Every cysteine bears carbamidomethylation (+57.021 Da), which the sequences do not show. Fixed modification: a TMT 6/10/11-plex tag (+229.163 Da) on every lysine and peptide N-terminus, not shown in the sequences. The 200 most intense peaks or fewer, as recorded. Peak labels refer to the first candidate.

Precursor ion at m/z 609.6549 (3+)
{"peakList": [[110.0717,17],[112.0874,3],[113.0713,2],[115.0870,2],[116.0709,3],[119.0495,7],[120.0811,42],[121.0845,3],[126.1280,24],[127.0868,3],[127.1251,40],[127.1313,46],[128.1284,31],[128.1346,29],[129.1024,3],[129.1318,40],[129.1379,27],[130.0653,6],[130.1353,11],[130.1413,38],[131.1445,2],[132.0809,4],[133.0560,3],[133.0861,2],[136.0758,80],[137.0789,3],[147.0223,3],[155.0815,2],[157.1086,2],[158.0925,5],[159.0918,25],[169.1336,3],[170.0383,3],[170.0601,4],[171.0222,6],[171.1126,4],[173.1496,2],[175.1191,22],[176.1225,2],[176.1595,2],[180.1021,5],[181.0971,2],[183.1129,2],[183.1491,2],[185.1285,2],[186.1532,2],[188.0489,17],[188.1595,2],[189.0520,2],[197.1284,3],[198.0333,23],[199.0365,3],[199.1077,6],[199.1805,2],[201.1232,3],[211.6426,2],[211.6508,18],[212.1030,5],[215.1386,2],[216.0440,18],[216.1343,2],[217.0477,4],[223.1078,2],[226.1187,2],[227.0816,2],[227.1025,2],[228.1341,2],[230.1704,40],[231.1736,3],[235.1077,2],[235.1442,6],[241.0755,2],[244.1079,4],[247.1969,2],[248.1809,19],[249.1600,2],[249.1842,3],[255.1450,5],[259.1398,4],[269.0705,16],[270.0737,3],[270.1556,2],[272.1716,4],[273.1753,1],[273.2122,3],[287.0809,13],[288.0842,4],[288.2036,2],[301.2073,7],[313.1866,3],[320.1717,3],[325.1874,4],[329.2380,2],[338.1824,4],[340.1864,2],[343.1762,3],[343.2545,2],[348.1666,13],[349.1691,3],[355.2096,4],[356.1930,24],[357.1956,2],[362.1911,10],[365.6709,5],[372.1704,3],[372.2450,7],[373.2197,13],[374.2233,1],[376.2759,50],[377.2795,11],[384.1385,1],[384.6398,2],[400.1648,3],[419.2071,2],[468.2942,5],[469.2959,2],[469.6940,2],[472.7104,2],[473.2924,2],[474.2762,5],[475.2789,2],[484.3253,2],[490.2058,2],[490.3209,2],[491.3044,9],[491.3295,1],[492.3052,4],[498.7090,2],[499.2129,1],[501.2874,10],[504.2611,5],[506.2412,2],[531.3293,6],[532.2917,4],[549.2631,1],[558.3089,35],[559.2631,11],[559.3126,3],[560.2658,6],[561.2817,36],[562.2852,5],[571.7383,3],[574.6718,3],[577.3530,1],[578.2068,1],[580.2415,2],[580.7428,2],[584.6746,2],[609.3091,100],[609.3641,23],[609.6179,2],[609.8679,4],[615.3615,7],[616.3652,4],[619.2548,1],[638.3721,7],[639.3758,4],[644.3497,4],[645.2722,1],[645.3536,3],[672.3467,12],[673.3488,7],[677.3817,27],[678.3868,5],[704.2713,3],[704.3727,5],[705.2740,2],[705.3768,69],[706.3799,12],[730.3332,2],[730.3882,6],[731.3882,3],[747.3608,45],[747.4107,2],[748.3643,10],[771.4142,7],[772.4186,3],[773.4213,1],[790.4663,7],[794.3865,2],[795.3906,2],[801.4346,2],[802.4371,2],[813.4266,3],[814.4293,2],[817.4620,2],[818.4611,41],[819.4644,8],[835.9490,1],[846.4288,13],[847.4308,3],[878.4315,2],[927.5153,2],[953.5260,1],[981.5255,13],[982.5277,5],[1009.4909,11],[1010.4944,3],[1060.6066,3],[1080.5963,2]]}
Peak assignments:
  175.12 y1
  373.22 y3
  504.26 y4
  561.28 y5
  747.36 y6
  846.43 y7
  1009.49 y8
  301.21 b1
  372.25 b2
  501.29 b3
  558.31 b4
  705.38 b5
  818.46 b6
  981.53 b7
  1080.60 b8
  157.11 y1-H2O
  158.09 y1-NH3
  259.14 y2-NH3
  355.21 y3-H2O
  356.19 y3-NH3
  730.33 y6-NH3
  365.67 y6-NH3 2+
  273.21 a1
  473.29 a3
  677.38 a5
  790.47 a6
  953.53 a7
  171.11 int(PT-CO)
  181.10 int(PT-H2O)
  199.11 int(PT)
  244.11 int(WG)
  343.18 int(VWG)
  506.24 int(YVWG)
  112.09 Imm-R-NH3
  120.08 Imm-F
  136.08 Imm-Y
  159.09 Imm-W
  230.17 whole tag
  126.13 reporter ion
  127.13 reporter ion
  127.13 reporter ion
  128.13 reporter ion
  128.13 reporter ion
  129.13 reporter ion
  129.14 reporter ion
  130.14 reporter ion
  130.14 reporter ion
  131.14 reporter ion
  121.08 Imm-F 13C
  137.08 Imm-Y 13C
  176.12 y1 13C
  231.17 whole tag 13C
  357.20 y3-NH3 13C
  374.22 y3 13C
  559.31 b4 13C
  562.29 y5 13C
  678.39 a5 13C
  706.38 b5 13C
  748.36 y6 13C
  819.46 b6 13C
  847.43 y7 13C
  982.53 b7 13C
  1010.49 y8 13C
Candidate: AAEGFIYVWGMPTR - 0.99
Molecular formula: C83[13C]4H128N19[15N]O21S
Precursor mass error: +2.2 ppm
Matched intensity: 58%
Bonds covered: 12 of 13
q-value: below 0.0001
From protein: Argininosuccinate synthase (argG, Q31SC8)
Position in protein: 379-392
Observed mass: 1825.943 Da
Residues whose order the peaks leave open: P12-T13

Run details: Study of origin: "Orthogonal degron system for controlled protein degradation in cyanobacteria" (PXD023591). The sample analysed here came from Synechococcus elongatus PCC 7942 = FACHB-805. Experimental condition: strain: PCC 7942; method: TMT labelling, nanoLC-MS/MS Q Exactive HF-X, HCD DDA; mixed conditions: uninduced, 2 h induced, 4 h induced degron system (3 replicates each). Protein digestion was performed with trypsin.